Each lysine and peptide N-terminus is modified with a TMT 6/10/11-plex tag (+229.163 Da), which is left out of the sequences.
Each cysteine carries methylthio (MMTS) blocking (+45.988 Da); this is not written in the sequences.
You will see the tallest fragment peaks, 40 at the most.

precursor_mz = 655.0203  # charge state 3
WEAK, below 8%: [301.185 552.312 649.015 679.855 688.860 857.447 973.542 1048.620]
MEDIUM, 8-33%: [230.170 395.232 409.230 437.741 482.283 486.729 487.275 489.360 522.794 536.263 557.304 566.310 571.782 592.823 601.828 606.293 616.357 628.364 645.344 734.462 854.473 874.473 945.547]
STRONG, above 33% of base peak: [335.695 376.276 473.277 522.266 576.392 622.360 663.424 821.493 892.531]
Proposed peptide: RSQS(ph)FGVASASSIK
Match probability: 0.95
Intensity explained: 77%; Backbone bonds with an ion: 10 of 13; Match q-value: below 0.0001; Protein match: Smoothelin-like protein 2 (Smtnl2, Q8CI12); Species: Mus musculus; Stretches of unproven order: R1-Q3, S4-F5
Assigned peaks: whole tag (230.17), b3^2+ (301.19), b4-H3PO4^2+ (335.70), y1 (376.28), b5-H3PO4^2+ (409.23), b6-H3PO4^2+ (437.74), b6^2+ (486.73), b7-H3PO4^2+ (487.28), y2 (489.36), b8-H3PO4^2+ (522.79), b7^2+ (536.26), b9-H3PO4^2+ (566.31), b8^2+ (571.78), y3 (576.39), b10-H3PO4^2+ (601.83), b9-H2O^2+ (606.29), p-H3PO4^3+ (622.36), b11-H3PO4^2+ (645.34), p-H2O^3+ (649.02), y4 (663.42), b12-H3PO4^2+ (688.86), y5 (734.46), y6 (821.49), b6-H3PO4 (874.47), y7 (892.53), b7-H3PO4 (973.54), y9 (1048.62)

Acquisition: Species of origin: Mus musculus. Experimental condition: strain: C57BL/6J; material: quadriceps muscle; extract: TiO2 phosphopeptide enrichment (acetyl-lysine flow-through); sex: male; mixed groups: young, aged, aged + Corylin, pooled reference. Protein cleavage by trypsin. The mass spectrometer used for acquisition was Orbitrap Fusion Lumos.